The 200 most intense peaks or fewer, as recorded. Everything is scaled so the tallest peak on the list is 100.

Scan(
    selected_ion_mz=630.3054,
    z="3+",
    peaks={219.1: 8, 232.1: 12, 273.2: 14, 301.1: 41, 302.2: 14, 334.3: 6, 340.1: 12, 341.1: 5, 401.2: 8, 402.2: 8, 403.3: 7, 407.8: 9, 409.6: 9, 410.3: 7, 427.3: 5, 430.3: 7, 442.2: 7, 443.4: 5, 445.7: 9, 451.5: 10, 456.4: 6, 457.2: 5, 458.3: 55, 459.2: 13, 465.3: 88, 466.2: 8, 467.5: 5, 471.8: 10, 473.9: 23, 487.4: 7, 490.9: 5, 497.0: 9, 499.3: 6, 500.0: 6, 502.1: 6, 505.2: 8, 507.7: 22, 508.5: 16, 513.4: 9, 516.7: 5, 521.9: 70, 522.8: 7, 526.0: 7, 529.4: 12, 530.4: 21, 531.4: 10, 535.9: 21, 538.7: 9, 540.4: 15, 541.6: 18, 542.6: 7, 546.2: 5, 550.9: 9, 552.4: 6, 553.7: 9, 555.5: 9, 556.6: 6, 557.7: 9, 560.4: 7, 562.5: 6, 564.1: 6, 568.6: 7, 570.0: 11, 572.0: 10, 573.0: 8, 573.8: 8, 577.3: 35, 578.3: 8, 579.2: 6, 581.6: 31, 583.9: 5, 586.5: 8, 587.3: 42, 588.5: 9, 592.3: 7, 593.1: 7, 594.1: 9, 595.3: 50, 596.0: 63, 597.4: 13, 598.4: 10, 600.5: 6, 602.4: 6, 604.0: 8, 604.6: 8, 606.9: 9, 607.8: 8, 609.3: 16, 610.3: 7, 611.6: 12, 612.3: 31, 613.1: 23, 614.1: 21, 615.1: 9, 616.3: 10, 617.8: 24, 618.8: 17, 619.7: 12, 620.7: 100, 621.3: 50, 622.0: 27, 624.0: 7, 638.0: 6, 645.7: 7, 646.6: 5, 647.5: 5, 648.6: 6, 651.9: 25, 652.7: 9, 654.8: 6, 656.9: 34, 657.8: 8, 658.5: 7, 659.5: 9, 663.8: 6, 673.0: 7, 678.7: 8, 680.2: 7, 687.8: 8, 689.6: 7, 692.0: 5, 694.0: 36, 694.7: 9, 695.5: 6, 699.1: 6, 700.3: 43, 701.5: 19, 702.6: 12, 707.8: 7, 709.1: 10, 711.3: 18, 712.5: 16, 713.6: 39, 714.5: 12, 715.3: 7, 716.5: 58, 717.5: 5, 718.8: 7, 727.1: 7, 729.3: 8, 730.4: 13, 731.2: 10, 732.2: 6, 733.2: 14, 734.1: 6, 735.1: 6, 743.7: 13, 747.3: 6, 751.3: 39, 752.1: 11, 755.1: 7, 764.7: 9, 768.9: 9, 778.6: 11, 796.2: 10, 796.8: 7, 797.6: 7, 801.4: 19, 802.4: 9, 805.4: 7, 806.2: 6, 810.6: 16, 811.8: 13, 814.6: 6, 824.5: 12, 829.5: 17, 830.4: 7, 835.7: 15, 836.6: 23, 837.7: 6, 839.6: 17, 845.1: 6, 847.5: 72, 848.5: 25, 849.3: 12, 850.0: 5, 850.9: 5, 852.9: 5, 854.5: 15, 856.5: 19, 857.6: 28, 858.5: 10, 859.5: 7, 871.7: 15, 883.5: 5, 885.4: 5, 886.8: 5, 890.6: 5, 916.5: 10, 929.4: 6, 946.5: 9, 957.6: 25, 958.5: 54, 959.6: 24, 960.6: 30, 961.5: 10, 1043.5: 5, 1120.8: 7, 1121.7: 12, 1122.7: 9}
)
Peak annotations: 232.1 (y2) | 458.3 (y4) | 587.3 (y5) | 700.3 (y6) | 847.5 (y7) | 960.6 (y8) | 656.9 (y11++) | 778.6 (y13++) | 871.7 (y15++) | 581.6 (y15+++) | 219.1 (b2) | 577.3 (b5) | 801.4 (b7) | 929.4 (b8) | 465.3 (b8++) | 521.9 (b9++) | 595.3 (b10++) | 651.9 (b11++) | 716.5 (b12++) | 829.5 (b14++ or y7-H2O) | 459.2 (y4 M+1) | 578.3 (b5 M+1) | 588.5 (y5 M+1) | 701.5 (y6 M+1) | 802.4 (b7 M+1) | 848.5 (y7 M+1) | 961.5 (y8 M+1)
Call: FADKDSHQIFLEPEGR (prob. 99%)
PTMs: none | Molecular formula: C84H125N23O27 | Calculated monoisotopic mass: 1887.9115 Da | Precursor mass error: -9.1 ppm | Backbone bonds with an ion: 11 of 15 | Protein match: tRNA uridine 5-carboxymethylaminomethyl modification enzyme C-terminal subdomain domain-containing protein (CHLRE_10g428678v5, A0A2K3D9P2) | Protein positions: 375-390 | Residues the ladder does not order: K4-D5, S6-H7, P13-E14, G15-R16

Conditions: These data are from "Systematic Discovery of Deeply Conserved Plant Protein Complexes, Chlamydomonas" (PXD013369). The sample was sourced from Chlamydomonas reinhardtii. Co-fractionation mass spectrometry (CF-MS) of Chlamydomonas reinhardtii native protein extracts, used to find conserved plant protein complexes. Whole-organism extract of strain UTEX 90 was separated by size exclusion and by ion exchange chromatography. An attempted nuclear extract of the cell-wall-less strain UTEX 2337 was separated by size exclusion. Each fraction was analysed by LC-MS/MS. Sample details: run type: fraction series; strain: UTEX 2337 (cell wall-less); material: whole cells; extract: nuclear extract (CelLytic PN kit); method: size exclusion fractionation (BioSep-SEC-s4000), Orbitrap Fusion; fraction: 34. Proteins were subjected to digestion with trypsin. The fragment scans are low resolution (about ±0.5 m/z).